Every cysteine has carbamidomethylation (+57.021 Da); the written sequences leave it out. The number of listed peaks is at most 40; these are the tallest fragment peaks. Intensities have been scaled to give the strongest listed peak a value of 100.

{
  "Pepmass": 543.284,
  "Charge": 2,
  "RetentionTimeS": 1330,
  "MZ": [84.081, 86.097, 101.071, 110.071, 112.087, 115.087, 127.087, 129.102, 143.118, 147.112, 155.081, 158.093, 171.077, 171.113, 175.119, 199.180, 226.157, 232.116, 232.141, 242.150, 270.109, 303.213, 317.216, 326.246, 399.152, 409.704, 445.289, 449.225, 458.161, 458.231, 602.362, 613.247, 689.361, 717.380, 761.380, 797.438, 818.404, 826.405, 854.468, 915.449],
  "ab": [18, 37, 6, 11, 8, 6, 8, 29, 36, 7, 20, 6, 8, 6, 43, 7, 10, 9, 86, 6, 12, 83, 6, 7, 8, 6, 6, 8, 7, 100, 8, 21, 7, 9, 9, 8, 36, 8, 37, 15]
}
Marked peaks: 175.119 -> y1 +R | 303.213 -> y2 +K | 761.380 -> y6 | 818.404 -> y7 +G | 409.704 -> y7(2+) | 915.449 -> y8 +P | 458.231 -> y8(2+) | 171.113 -> b2 +GL | 158.093 -> y1-17 | 449.225 -> y8-18(2+) | 143.118 -> a2 | 127.087 -> PG-28 internal | 155.081 -> PG internal | 270.109 -> PGD internal | 399.152 -> PGDE internal | 613.247 -> PGDEVD internal | 84.081 -> immonium K-17 | 86.097 -> immonium L/I | 112.087 -> immonium R-17
Shortlist:
1. GLPGDEVDKR 0.99
PTMs: none
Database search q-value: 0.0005
Residues the ladder does not order: G1-L2, D5-D8

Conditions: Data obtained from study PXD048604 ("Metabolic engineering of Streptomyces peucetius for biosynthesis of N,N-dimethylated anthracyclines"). The sample was taken from Streptomyces peucetius subsp. caesius. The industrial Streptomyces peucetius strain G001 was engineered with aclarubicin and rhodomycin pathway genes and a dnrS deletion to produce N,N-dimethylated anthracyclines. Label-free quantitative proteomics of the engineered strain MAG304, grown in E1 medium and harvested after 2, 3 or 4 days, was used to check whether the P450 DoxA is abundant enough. Cleaved with trypsin. Note that the data were acquired on Q Exactive HF with HCD fragmentation.